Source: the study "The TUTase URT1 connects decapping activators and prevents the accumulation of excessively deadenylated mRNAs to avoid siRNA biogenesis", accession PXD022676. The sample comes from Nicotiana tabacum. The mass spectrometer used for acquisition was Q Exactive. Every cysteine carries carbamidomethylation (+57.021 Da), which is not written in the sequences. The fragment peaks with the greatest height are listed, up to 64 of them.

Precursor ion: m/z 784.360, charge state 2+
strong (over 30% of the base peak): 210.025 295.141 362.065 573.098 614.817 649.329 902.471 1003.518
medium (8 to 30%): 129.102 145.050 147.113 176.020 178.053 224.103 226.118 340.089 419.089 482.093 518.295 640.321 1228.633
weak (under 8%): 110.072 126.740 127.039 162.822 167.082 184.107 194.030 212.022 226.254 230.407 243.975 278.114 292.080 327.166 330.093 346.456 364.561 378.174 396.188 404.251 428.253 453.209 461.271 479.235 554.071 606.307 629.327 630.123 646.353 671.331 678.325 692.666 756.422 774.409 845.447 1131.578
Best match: ATS[+79.9663]PQTGAQQGGGSLK
Reliability: fairly high, 95%
Formula: C60H103N20O27P; Bonds covered: 11 of 15
Explained peaks: y1 = 147.113; y4 = 404.251; y5 = 461.271; y6 = 518.295; y7 = 646.353; y8 = 774.409; y9 = 845.447; y10 = 902.471; y11 = 1003.518; y12 = 1131.578; y13 = 1228.633; y13^2 = 614.817; b3 = 340.089; y1-H2O = 129.102; y7-NH3 = 629.327; y13-NH3^2 = 606.307; y14-H3PO4^2 = 649.329; int(PQ) = 226.118; int(PQT) = 327.166